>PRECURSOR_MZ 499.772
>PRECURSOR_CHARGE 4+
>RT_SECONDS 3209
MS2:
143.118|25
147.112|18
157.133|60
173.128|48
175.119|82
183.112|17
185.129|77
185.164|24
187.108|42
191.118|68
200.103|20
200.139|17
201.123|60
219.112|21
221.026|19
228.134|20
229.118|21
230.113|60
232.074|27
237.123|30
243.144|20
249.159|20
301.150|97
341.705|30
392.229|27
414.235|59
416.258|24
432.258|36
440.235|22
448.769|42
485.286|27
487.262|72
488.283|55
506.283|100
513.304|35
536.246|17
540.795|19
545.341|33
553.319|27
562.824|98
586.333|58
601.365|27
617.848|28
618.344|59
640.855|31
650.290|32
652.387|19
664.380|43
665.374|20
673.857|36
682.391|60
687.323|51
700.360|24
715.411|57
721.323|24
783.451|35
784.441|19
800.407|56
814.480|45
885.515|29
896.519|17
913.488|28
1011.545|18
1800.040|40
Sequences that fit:
1. TQAIVCQQLDLTHLKER, probability 99%
Mods: none | Chemical formula: C85H146N26O27S | Intensity explained: 51% | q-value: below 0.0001 | Species: Homo sapiens
Marked peaks: 157.133 is int(AI-CO); 175.119 is y1+; 185.129 is int(AI); 200.103 is int(QA); 201.123 is int(LD-CO); 228.134 is y5+++; 229.118 is int(LD); 230.113 is b2+; 232.074 is int(CQ); 301.150 is b3+; 341.705 is y5++; 392.229 is y6++; 414.235 is b4+; 432.258 is y3+; 448.769 is y7++; 506.283 is y8++; 513.304 is b5+; 545.341 is y4+; 562.824 is y9++; 617.848 is y10-H2O++; 618.344 is y10-NH3++; 664.380 is y5-H2O+; 665.374 is y5-NH3+; 682.391 is y5+; 783.451 is y6+; 896.519 is y7+; 1011.545 is y8+

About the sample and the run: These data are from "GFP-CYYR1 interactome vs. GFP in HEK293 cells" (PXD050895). The sample was obtained from Homo sapiens. Sample conditions: strain: HEK293; material: cell lysate; extract: GFP-Trap affinity pull-down. The proteins underwent trypsin digestion. The instrument was Q Exactive HF-X, and the fragmentation method was HCD.